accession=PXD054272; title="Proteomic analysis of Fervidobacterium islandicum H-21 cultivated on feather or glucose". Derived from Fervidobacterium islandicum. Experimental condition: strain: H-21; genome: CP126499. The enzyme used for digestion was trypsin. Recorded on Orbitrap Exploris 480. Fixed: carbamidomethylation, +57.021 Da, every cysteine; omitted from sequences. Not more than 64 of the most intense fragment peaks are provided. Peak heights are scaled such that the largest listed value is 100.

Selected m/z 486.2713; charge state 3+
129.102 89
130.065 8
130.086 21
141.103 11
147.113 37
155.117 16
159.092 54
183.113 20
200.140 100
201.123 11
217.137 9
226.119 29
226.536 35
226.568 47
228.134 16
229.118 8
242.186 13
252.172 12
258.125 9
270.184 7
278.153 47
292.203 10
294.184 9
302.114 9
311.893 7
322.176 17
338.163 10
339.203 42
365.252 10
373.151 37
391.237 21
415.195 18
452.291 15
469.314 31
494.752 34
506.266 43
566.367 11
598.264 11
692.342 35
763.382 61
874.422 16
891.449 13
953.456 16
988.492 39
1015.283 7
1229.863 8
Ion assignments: y1 = 147.113, y2 = 278.153, y3 = 391.237, y4 = 506.266, y5 = 692.342, y6 = 763.382, y7 = 891.449, y8 = 988.492, y8^2+ = 494.752, b2 = 228.134, b4 = 469.314, b5 = 566.367, y1-18 = 129.102, y1-17 = 130.086, y5-17^2+ = 338.163, y7-17 = 874.422, b3-17 = 339.203, b4-17 = 452.291, a2 = 200.140, int(DI-28) = 201.123, int(PQ) = 226.119, int(DI) = 229.118, int(IK) = 242.186, int(AW) = 258.125, int(WD) = 302.114, int(AWD) = 373.151, int(WDI) = 415.195, int(PQAWD) = 598.264, imm W = 159.092
Possible peptides:
1. NIKLPQAWDIMK (0.99)
Modified residues: none | Calculated monoisotopic mass: 1455.7908 Da | Precursor error: +0.9 ppm | Explained intensity: 78% | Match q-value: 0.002 | Organism: Fervidobacterium islandicum | Observed mass: 1455.792 Da | Residues the ladder does not order: N1-I2, K3-L4